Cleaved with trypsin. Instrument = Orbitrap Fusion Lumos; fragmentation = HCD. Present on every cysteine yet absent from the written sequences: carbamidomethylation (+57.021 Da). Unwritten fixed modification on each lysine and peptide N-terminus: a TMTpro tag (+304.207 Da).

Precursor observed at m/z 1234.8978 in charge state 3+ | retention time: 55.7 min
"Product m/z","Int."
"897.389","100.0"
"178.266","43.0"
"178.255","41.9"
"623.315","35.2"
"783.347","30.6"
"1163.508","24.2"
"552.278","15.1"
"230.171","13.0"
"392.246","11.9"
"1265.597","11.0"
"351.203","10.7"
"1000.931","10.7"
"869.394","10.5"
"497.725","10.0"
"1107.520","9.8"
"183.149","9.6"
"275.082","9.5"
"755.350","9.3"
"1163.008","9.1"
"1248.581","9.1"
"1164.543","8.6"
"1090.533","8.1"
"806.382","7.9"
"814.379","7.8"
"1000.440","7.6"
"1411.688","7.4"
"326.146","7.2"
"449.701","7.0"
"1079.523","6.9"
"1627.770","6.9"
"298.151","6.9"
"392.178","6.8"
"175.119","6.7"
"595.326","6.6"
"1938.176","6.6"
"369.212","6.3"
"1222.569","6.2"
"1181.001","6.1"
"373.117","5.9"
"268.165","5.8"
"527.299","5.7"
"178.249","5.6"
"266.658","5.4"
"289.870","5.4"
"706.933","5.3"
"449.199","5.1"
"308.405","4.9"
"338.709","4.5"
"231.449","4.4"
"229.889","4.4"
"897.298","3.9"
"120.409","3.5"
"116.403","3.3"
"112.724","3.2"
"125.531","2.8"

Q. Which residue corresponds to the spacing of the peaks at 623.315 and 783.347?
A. Subtraction gives 160.032, which matches the residue mass of cysteine (C) with carbamidomethylation (160.031).

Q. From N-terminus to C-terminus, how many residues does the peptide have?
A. Residue count: 27.

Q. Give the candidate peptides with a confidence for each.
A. SCACNPLGTIPGGNPCDSETGYCYCKR (very high)

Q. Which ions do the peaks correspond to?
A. 175.119: y1 | 268.165: int. PLG | 275.082: int. CN | 326.146: int. PGGN | 369.212: int. PLGT | 373.117: int. PCD | 392.246: b1 | 552.278: b2 | 595.326: a3 | 623.315: b3 | 755.350: a4 | 783.347: b4 | 814.379: y10(2+) | 869.394: a5 | 897.389: b5 | 1000.440: y13(2+) | 1090.533: y5 | 1107.520: b7 | 1163.008: y17(2+) | 1163.508: y17(2+) iso1 | 1164.543: b8 | 1248.581: b9-17 | 1265.597: b9 | 1411.688: y8 | 1627.770: y10

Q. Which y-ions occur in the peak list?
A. y1, y5, y8, y10, y13 and y17.